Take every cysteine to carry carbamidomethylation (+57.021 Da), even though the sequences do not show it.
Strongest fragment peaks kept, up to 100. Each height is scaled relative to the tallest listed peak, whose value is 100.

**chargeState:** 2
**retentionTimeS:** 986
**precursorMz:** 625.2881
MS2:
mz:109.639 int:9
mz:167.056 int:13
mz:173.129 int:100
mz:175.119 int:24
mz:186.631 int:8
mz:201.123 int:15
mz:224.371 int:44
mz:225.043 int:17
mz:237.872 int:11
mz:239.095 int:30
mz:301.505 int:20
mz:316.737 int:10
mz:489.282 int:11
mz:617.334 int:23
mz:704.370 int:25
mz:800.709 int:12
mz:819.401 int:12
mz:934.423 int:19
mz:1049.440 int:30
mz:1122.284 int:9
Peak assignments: 175.119 = y1 +R; 489.282 = y4 +AKD; 617.334 = y6 +GA; 704.370 = y7 +S; 819.401 = y8 +D; 934.423 = y9 +D; 1049.440 = y10 +D; 201.123 = b2 +SL; 173.129 = a2
Leading candidate: SLDDDSGAAKDR (secure)
Modified residues: none
Elemental formula: C48H80N16O23
Calculated monoisotopic mass: 1248.5582 Da
Precursor mass error: +2.7 ppm
Explained intensity: 58%
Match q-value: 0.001
Observed mass: 1248.562 Da
Residues whose order the peaks leave open: S1-L2, G7-A8, A9-D11

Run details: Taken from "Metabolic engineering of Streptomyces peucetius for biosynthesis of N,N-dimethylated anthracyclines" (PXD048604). Organism(s): Streptomyces peucetius subsp. caesius. The digestion used trypsin. The instrument was Q Exactive HF, and the fragmentation method was HCD.